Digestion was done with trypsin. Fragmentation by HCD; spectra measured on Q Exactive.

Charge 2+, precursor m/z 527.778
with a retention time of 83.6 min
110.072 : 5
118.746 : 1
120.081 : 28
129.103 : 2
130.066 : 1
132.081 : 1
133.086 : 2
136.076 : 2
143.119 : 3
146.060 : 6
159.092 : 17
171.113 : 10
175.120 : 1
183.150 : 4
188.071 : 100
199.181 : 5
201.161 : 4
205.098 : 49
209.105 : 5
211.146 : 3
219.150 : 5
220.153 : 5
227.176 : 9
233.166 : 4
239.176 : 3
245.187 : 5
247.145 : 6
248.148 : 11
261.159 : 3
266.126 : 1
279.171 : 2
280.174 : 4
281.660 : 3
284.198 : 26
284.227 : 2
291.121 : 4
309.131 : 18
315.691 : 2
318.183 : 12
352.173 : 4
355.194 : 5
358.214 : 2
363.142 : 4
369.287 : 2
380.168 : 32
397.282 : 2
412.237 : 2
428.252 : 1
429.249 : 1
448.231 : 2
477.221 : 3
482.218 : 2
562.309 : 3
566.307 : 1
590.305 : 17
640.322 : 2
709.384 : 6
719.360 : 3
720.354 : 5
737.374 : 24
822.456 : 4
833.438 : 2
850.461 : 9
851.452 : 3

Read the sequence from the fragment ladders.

The precursor has m/z 527.778 and charge 2+, which gives a neutral mass of 1053.541 Da.

Take a proton (1.007) as the start and read the b series from the N-terminus:
b(n) 309.131: +308.124 = a gap of unknown composition
b(n) 380.168: +71.037 = A
b(n) 477.221: +97.053 = P
b(n) 590.305: +113.084 = L/I
b(n) 737.374: +147.069 = F
b(n) 850.461: +113.087 = L/I
Subtracting water and the last b ion from MH+: 186.08 = W

So far the sequence reads [308.124 Da]APLFLW, with masses in place of the unread parts. Mass does not tell L from I, so L stands for either.

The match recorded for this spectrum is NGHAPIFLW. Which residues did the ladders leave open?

308.124: NGH, 308.123 by calculation
Whole peptide: calculated 1053.540 Da, measured 1053.541.

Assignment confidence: 99%
Annotated peaks: [(205.10, "y1"), (318.18, "y2"), (309.13, "b3"), (380.17, "b4"), (477.22, "b5"), (590.31, "b6"), (737.37, "b7"), (850.46, "b8"), (291.12, "b3-H2O"), (363.14, "b4-NH3"), (719.36, "b7-H2O"), (720.35, "b7-NH3"), (833.44, "b8-NH3"), (352.17, "a4"), (562.31, "a6"), (709.38, "a7"), (183.15, "internal PI-CO"), (209.11, "internal HA"), (211.15, "internal PI"), (233.17, "internal IF-CO"), (261.16, "internal IF"), (266.13, "internal GHA"), (358.21, "internal PIF"), (429.25, "internal APIF"), (110.07, "Imm-H"), (120.08, "Imm-F"), (159.09, "Imm-W")]